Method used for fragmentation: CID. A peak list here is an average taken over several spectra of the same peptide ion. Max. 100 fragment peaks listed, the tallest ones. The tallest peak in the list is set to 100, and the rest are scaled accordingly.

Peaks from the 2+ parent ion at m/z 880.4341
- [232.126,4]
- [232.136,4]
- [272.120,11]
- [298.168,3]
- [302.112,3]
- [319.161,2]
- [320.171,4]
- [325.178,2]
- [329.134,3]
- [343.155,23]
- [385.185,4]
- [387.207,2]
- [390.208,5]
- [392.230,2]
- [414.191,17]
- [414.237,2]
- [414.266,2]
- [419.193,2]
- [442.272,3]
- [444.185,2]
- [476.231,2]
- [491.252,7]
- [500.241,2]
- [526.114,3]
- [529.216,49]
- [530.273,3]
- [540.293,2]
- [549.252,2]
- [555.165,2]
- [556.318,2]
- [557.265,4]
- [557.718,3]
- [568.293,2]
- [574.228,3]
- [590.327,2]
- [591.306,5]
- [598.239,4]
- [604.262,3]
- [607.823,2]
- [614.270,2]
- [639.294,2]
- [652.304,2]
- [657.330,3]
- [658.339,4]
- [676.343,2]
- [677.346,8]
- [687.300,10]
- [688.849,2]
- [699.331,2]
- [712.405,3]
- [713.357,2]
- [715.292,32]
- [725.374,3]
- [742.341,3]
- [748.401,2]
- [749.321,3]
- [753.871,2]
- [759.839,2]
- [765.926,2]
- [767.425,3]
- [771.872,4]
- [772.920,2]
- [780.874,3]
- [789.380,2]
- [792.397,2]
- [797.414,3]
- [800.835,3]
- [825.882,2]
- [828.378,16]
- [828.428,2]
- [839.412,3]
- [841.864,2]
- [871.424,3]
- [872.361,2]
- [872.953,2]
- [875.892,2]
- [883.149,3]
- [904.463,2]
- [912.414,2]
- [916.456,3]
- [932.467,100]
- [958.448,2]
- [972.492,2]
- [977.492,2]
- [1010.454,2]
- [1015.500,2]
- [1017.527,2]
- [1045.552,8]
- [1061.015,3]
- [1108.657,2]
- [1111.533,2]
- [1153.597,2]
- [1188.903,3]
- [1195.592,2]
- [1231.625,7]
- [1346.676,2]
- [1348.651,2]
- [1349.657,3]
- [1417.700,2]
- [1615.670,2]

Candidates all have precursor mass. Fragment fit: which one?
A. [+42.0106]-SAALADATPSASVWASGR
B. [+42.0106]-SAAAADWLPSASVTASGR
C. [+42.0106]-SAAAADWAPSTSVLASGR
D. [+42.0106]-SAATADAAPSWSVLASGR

B
Matched b and y ions: 5 for A, 17 for B, 12 for C and 5 for D.

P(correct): 0.99
Assigned peaks:
* 232.136 = y2
* 272.120 = b3
* 298.168 = int LPS
* 302.112 = int DW
* 319.161 = y3
* 343.155 = b4
* 390.208 = y4
* 414.191 = b5
* 444.185 = int AADW
* 491.252 = y5
* 529.216 = b6
* 590.327 = y6
* 677.346 = y7
* 687.300 = a7
* 715.292 = b7
* 771.872 = y16-NH3^2
* 828.378 = b8
* 871.424 = precursor-H2O^2
* 932.467 = y10
* 1045.552 = y11
* 1231.625 = y12
* 1346.676 = y13
* 1417.700 = y14